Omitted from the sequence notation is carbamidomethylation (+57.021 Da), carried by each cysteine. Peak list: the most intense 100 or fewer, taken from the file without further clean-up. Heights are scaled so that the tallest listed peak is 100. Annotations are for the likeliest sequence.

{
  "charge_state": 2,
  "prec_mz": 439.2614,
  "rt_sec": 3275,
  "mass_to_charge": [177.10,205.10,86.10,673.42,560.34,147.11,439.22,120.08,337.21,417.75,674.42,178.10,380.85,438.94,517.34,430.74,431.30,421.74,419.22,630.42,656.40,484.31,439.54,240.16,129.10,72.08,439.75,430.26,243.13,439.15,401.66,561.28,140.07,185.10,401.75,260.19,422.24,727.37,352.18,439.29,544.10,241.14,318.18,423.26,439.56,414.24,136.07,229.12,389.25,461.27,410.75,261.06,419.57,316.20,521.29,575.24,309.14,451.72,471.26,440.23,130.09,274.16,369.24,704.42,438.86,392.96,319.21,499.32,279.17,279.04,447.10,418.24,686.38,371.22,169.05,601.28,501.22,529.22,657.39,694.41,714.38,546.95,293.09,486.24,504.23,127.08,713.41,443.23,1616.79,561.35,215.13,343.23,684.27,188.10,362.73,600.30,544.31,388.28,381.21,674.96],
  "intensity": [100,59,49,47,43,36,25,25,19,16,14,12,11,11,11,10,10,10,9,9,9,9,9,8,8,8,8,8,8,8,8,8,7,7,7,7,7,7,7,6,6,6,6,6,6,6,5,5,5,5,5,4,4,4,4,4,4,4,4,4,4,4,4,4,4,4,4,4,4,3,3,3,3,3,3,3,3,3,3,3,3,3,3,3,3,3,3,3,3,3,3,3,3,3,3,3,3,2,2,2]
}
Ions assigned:
ion	m/z
a2	177.10
b2	205.10
imm(L/I)	86.10
y5	673.42
y4	560.34
y1	147.11
imm(F)	120.08
y5 2+	337.21
y5 iso1	674.42
a2 iso1	178.10
parent-NH3 2+	430.74
y3	431.30
y5-NH3	656.40
y1-H2O	129.10
parent-H2O 2+	430.26
int. LE	243.13
y6-H2O 2+	401.75
y2	260.19
b3	318.18
int. LEK(carb)	414.24
y6 2+	410.75
y1-NH3	130.09
b6-NH3	714.38
b6-H2O	713.41
b5-H2O	600.30
Sequence: GFLEK(carb)IK (high, 90%)
Molecular formula: C41H68N10O11
Theoretical neutral mass: 876.5069 Da
Mass error: +1.5 ppm
Intensity explained: 55%
Bond coverage: 6 of 6
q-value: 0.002
Precursor neutral mass: 876.508 Da
Order taken from the database: none

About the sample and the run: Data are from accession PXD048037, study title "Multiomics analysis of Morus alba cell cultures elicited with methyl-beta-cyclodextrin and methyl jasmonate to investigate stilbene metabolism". Organism(s): Morus alba. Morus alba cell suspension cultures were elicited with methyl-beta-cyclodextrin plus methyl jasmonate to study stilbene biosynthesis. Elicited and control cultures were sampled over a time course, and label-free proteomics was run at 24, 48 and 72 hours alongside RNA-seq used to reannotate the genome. The sample: material: suspension culture cells; extract: total protein, phenol extraction, tryptic digest. The proteins had been digested by trypsin. Peptides were fragmented with CID and the spectra were recorded on 6550 iFunnel Q-TOF LC/MS.